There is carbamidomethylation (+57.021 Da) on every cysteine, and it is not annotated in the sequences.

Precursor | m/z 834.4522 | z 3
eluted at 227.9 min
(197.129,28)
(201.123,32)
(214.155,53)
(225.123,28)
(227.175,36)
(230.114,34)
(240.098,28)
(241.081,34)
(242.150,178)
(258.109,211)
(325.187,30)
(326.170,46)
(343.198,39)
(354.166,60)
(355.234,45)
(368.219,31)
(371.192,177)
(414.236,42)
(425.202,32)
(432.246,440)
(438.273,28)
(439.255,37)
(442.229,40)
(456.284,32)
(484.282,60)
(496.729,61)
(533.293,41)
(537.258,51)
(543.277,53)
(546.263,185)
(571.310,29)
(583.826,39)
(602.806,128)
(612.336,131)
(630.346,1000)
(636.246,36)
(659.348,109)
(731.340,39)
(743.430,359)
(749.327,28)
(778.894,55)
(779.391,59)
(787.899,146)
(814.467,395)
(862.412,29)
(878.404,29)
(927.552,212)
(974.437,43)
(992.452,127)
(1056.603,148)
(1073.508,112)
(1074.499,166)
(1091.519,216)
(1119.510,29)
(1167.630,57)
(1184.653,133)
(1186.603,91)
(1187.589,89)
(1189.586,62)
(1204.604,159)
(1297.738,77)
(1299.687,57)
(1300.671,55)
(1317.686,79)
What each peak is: 432.246 -> y4, 533.293 -> y5, 630.346 -> y6, 743.430 -> y7, 814.467 -> y8, 927.552 -> y9, 1056.603 -> y10, 1184.653 -> y11, 1297.738 -> y12, 242.150 -> b2, 343.198 -> b3, 456.284 -> b4, 571.310 -> b5, 731.340 -> b6, 878.404 -> b7, 992.452 -> b8, 1091.519 -> b9, 1204.604 -> b10, 1317.686 -> b11, 414.236 -> y4-H2O, 612.336 -> y6-H2O, 1167.630 -> y11-NH3, 583.826 -> y11-H2O++, 225.123 -> b2-NH3, 325.187 -> b3-H2O, 326.170 -> b3-NH3, 438.273 -> b4-H2O, 439.255 -> b4-NH3, 974.437 -> b8-H2O, 1073.508 -> b9-H2O, 1074.499 -> b9-NH3, 1186.603 -> b10-H2O, 1299.687 -> b11-H2O, 1300.671 -> b11-NH3, 214.155 -> a2, 227.175 -> int(LL), 230.114 -> int(QE-CO), 240.098 -> int(QE-H2O), 258.109 -> int(QE), 355.234 -> int(LLQ), 371.192 -> int(LQE), 442.229 -> int(QELA)
Call: QLTIDCFNVLLQELAIPTPSTK
Probability correct: 99%
Other possibilities: nothing close
Molecular formula: C112H185N27O35S
Error: +4.0 ppm
Share of listed intensity explained: 79%
Backbone bonds with an ion: 17 of 21
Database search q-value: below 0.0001
Precursor neutral mass: 2500.335 Da
Order not shown by the fragments: Q1-L2, P19-K22

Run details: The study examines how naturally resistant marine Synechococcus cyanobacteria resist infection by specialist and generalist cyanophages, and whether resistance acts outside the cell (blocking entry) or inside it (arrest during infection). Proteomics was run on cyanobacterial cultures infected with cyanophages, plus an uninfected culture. Sample conditions: organism: Synechococcus; treatment: cyanophage infection. The sample was digested using trypsin. Tandem mass spectra were obtained on Q Exactive by means of HCD fragmentation.